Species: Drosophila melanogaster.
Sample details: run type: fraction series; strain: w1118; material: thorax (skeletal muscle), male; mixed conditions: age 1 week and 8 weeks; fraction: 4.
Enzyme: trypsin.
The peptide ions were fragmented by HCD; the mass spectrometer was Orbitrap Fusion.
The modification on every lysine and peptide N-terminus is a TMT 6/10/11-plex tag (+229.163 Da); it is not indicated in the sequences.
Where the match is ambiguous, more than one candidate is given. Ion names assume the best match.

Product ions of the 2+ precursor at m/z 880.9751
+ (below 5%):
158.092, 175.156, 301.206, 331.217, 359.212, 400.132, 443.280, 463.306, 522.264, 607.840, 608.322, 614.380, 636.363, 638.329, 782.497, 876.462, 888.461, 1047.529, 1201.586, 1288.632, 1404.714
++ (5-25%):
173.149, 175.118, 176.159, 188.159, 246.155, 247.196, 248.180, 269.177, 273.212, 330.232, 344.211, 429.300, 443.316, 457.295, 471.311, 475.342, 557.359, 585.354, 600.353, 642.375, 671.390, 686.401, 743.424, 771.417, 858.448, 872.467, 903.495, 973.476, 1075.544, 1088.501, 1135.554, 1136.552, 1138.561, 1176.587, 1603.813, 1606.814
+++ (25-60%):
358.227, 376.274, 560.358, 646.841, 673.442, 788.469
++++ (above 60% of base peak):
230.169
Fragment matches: 376.27 [y_1 +K], 463.31 [y_2 +S], 560.36 [y_3 +P], 673.44 [y_4 +L], 788.47 [y_5 +D], 903.50 [y_6 +D], 1075.54 [y_8 +GD], 1176.59 [y_9 +T], 358.23 [b_1 +Q], 457.30 [b_2 +V], 585.35 [b_3 +Q], 686.40 [b_4 +T], 743.42 [b_5 +G], 858.45 [b_6 +D], 973.48 [b_7 +D], 1088.50 [b_8 +D], 1201.59 [b_9 +L], 330.23 [a_1], 429.30 [a_2], 557.36 [a_3], 872.47 [precursor-NH3(2+)], 230.17 [intact tag]
Peptide: QVQTGDDDLPSK
P(correct): 99%
Alternatives: nothing close
Mods: only the fixed ones
Theoretical neutral mass: 1759.9358 Da
Mass error: -0.1 ppm
Intensity explained: 64%
Backbone bonds with an ion: 11 of 11
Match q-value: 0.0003
Organism: Drosophila melanogaster
Measured neutral mass: 1759.936 Da